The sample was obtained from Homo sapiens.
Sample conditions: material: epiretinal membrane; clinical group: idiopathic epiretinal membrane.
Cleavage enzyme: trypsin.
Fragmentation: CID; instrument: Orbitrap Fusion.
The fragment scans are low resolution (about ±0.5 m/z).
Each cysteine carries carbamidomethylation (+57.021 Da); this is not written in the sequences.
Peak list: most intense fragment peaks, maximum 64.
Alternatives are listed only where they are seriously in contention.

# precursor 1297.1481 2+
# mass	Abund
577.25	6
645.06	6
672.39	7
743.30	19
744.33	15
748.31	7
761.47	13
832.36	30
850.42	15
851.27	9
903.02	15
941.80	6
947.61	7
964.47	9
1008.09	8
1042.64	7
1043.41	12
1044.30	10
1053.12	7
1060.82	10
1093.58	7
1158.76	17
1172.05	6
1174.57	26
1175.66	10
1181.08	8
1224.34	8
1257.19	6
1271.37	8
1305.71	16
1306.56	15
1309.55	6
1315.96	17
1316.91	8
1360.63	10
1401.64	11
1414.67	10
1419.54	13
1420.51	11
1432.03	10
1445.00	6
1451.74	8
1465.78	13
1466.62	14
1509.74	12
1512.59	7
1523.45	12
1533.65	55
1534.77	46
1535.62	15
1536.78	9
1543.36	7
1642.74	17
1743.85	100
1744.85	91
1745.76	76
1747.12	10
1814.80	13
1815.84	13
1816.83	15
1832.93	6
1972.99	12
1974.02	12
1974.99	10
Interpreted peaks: {"y6": 748.31, "y8 +SE": 964.47, "y10 +PL": 1174.57, "y11 +M": 1305.71, "y13 +PM": 1533.65, "y15 +PL": 1743.85, "y16 +A": 1814.80, "y18 +SA": 1972.99, "y21++ +WLA": 1172.05, "b8": 850.42, "b9 +P": 947.61, "b7-H2O": 761.47, "b8-H2O": 832.36, "b10-H2O": 1042.64, "b13-H2O": 1401.64, "b13 or y12-NH3": 1419.54, "b8 iso1": 851.27, "y10 iso1": 1175.66, "y11 iso1": 1306.56, "y13 iso1": 1534.77, "y15 iso1": 1744.85, "y16 iso1": 1815.84, "y18 iso1": 1974.02}
Candidates:
1) SYWLASAAPLPMMPLSEEAIRPY - 99%
Modifications: none
Molecular formula: C120H181N27O33S2
Calculated monoisotopic mass: 2592.2757 Da
Error: +2.3 ppm
Intensity explained: 53%
Bonds covered: 10 of 22
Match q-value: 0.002
Protein match: Collagen alpha-4(IV) chain (COL4A4, P53420)
Peptide ends: one end was not made by the enzyme
Order not shown by the fragments: S1-Y2, W3-A5, S6-A7, P11-M12, P14-L15, S16-E17, E18-Y23